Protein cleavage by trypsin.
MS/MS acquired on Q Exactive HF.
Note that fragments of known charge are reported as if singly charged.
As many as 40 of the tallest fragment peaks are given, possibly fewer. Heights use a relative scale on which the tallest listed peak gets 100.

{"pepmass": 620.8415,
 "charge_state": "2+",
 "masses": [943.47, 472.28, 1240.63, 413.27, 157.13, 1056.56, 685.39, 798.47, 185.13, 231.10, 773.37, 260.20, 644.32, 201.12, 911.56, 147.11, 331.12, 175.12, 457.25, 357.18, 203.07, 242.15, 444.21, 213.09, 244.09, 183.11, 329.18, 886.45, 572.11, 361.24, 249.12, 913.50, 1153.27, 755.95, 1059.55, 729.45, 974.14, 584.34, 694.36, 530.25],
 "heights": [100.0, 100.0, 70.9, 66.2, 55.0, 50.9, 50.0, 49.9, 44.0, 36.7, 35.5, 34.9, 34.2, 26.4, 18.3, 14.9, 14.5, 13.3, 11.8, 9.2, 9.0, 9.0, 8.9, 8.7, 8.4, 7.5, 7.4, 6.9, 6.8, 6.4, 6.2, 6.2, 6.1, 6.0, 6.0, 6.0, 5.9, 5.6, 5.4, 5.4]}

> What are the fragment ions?
m/z 147.11: y1+
m/z 260.20: y2+
m/z 472.28: y4+
m/z 644.32: y6+
m/z 773.37: y7+
m/z 886.45: y8+
m/z 943.47: y9+
m/z 1056.56: y10+
m/z 185.13: b2+
m/z 157.13: a2+
m/z 213.09: internal DP
m/z 357.18: internal GLEG

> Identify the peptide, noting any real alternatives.
ALIGLEGDPDLK 99%

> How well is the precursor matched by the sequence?
m/z (calc) = 620.8428; error = -2.1 ppm.

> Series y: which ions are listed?
y1, y2, y4, y6, y7, y8, y9 and y10.

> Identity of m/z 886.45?
What appears at m/z 886.45 is y8+, namely the last 8 residues (LEGDPDLK), charge 1+.

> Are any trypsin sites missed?
The peptide contains none.